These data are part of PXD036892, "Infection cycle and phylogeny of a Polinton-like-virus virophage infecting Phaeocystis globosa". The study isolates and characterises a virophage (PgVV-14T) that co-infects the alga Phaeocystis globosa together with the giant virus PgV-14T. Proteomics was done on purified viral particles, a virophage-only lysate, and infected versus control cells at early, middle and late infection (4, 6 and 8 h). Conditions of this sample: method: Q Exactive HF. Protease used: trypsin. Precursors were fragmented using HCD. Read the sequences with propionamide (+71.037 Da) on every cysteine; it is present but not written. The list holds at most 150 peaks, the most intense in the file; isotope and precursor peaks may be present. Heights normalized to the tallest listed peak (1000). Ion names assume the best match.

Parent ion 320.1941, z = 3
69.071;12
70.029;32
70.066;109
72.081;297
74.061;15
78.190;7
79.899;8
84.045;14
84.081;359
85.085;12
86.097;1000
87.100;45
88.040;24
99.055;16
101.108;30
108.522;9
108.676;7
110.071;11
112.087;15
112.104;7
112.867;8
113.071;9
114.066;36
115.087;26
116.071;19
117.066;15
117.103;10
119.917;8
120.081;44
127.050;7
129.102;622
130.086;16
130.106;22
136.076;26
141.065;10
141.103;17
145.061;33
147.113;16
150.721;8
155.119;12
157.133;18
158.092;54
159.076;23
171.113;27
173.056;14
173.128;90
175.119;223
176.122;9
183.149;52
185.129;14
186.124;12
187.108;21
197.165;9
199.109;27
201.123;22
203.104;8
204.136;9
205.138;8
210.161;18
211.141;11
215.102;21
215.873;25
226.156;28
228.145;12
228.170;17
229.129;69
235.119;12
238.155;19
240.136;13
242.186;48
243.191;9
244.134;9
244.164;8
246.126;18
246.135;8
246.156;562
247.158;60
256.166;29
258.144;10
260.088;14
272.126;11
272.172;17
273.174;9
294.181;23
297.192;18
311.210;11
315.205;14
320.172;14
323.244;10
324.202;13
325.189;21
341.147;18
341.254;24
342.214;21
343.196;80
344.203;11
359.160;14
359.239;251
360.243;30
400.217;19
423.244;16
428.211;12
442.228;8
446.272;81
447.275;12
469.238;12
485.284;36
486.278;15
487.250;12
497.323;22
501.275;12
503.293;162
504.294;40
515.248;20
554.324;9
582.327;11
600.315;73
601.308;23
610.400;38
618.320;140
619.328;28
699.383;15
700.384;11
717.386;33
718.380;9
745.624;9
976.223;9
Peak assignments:
- Imm-L/I, 86.097
- y2, 246.156
- Imm-K-NH3, 84.081
- Imm-V, 72.081
- y3, 359.239
- y1, 175.119
- y5, 503.293
- y6, 618.320
- SL-CO internal, 173.128
- y4, 446.272
- KVN(+0.98) internal, 343.196
- y6-H2O, 600.315
- y2-NH3, 229.129
- y2 13C, 247.158
- y1-NH3, 158.092
- b2, 242.186
- Imm-L/I 13C, 87.100
- y5 13C, 504.294
- y5-H2O, 485.284
- y7, 717.386
- GS internal, 145.061
- Imm-K, 101.108
- y3 13C, 360.243
- y6 13C, 619.328
- b3, 341.254
- SL internal, 201.123
- VN(+0.98) internal, 215.102
- y3-NH3, 342.214
- VN(+0.98)-CO internal, 187.108
- KVN(+0.98)G internal, 400.217
- LA-CO internal, 157.133
- KV internal, 228.170
- y8++, 423.244
- GS-CO internal, 117.066
- y7-H2O, 699.383
- Imm-R-NH3, 112.087
- N(+0.98)GS internal, 260.088
- LA internal, 185.129
- N(+0.98)G internal, 173.056
- GSL-H2O internal, 240.136
- Imm-K-NH3 13C, 85.085
- y2-H2O, 228.145
- y4 13C, 447.275
- y7-H2O 13C, 700.384
- VN(+0.98)G internal, 272.126
- b6-H2O, 582.327
- KVN(+0.98) internal 13C, 344.203
- b3-H2O, 323.244
- GSL internal, 258.144
- y1 13C, 176.122
- b2 13C, 243.191
- GS-H2O internal, 127.050
Best match: LKVN(+0.98)GSLAR (0.99)
Elemental formula: C41H75N13O13
Calculated mass: 957.5607 Da
Precursor mass error: -0.3 ppm
Matched intensity: 69%
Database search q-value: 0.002
Order not fixed by the main ion series: none